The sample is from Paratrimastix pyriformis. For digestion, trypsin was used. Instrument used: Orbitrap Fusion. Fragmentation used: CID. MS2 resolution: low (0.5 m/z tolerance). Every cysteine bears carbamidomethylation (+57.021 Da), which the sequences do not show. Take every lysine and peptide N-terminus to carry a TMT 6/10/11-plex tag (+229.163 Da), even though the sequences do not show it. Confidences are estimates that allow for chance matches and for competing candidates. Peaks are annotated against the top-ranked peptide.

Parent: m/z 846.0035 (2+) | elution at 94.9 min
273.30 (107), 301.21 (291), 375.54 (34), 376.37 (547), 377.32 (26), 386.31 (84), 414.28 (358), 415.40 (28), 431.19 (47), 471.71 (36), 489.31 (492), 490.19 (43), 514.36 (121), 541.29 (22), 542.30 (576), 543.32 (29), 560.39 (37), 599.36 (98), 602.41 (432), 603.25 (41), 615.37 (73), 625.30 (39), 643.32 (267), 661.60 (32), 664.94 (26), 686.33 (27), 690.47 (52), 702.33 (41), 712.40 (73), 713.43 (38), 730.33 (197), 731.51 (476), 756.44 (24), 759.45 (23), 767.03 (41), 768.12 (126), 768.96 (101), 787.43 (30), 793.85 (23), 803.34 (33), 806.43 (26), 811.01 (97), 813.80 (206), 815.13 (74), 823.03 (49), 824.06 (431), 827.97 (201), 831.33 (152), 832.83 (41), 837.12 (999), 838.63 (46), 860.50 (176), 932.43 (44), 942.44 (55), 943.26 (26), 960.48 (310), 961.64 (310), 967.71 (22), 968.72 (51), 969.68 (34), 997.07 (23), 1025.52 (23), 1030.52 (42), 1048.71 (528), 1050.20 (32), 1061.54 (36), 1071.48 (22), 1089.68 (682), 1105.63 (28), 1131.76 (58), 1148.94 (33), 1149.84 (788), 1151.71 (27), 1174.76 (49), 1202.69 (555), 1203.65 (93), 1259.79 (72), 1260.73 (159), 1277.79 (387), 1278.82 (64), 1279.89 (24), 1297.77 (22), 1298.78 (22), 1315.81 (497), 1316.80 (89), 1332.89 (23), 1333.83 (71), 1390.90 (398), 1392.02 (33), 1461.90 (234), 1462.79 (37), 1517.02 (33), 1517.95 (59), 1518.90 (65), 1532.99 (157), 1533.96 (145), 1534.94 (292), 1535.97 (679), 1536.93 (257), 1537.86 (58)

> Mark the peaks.
ion	m/z
y1 +K	376.37
y2 +L	489.31
y3 +I	602.41
y4 +E	731.51
y5 +E	860.50
y6 +T	961.64
y7 +S	1048.71
y8 +T	1149.84
y9 +Q	1277.79
y10 +L	1390.90
b1 +A	301.21
b2 +L	414.28
b3 +Q	542.30
b4 +T	643.32
b5 +S	730.33
b6 +T	831.33
b7 +E	960.48
b8 +E	1089.68
b9 +I	1202.69
b10 +L	1315.81
y8-H2O	1131.76
y9-H2O	1259.79
y9-NH3	1260.73
b4-H2O	625.30
b5-H2O	712.40
b7-H2O	942.44
b8-H2O	1071.48
b10-H2O	1297.77
b10-NH3	1298.78
a1	273.30
a2	386.31
a3	514.36
a4	615.37
parent-H2O^2+	837.12
y1 13C	377.32
b2 13C	415.40
y2 13C	490.19
b3 13C	543.32
y3 13C	603.25
b7-H2O 13C	943.26
b9 13C	1203.65
y9 13C	1278.82
b10 13C	1316.80
y10 13C	1392.02

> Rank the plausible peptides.
ALQTSTEEILK
Estimated confidence: very high

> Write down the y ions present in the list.
y1, y2, y3, y4, y5, y6, y7, y8, y9 and y10.